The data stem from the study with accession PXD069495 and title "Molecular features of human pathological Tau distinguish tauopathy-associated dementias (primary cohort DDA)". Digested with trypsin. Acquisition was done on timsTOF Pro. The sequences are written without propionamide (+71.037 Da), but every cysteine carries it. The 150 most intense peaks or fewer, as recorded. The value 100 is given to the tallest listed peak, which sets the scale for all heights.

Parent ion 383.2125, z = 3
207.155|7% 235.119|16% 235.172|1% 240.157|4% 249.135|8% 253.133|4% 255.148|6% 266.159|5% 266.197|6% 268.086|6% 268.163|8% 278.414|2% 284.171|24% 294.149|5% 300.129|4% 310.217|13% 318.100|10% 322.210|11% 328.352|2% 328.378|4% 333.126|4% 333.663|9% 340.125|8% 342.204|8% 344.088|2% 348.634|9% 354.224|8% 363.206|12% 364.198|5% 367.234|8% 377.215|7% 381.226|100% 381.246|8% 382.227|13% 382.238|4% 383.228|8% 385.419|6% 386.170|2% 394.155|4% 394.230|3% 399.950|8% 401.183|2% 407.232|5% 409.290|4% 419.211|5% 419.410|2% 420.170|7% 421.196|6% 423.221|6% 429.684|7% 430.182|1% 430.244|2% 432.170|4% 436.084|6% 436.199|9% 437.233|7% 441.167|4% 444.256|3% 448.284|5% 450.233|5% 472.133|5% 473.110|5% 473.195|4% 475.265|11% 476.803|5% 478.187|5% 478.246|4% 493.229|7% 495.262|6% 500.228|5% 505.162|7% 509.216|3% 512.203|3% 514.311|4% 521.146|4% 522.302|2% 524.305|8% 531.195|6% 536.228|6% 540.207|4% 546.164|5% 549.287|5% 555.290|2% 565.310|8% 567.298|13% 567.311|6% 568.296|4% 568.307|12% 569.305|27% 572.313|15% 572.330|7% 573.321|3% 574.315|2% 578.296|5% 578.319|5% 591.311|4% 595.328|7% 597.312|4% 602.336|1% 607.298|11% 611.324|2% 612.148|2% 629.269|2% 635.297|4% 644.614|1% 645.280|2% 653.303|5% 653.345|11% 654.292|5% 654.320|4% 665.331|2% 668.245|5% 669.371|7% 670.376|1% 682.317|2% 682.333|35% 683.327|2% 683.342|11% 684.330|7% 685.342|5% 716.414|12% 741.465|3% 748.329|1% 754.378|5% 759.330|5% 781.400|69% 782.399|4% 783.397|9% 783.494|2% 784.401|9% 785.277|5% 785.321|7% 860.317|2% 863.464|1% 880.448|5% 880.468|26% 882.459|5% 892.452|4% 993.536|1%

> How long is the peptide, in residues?
10 residues.

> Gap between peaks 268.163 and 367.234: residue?
The spacing comes out at 99.071. That corresponds to valine (V), residue mass 99.068.

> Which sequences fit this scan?
GPLVVDWPHK (99%)

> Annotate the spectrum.
284.171: y2+; 381.226: y3+; 567.298: y4+; 682.333: y5+; 781.400: y6+; 880.468: y7+; 993.536: y8+; 268.163: b3+; 367.234: b4+; 266.159: y2-H2O+; 364.198: y3-NH3+; 448.284: b5-H2O+; 377.215: prec-H2O+++; 574.315: prec++; 401.183: VDW internal; 421.196: WPH internal; 524.305: PLVVD internal; 536.228: DWPH internal; 382.227: y3+ M+1; 568.296: y4+ M+1; 683.342: y5+ M+1; 782.399: y6+ M+1

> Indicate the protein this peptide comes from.
Cytoplasmic polyadenylation element-binding protein 2 (CPEB2, Q7Z5Q1), residues 356 to 365; it is shared, with other genes numbering 1.

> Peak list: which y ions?
y2, y3, y4, y5, y6, y7 and y8.

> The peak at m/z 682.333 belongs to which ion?
The peak at m/z 682.333 is y5+: the last 5 residues (DWPHK), charge 1+.

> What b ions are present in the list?
b3 and b4.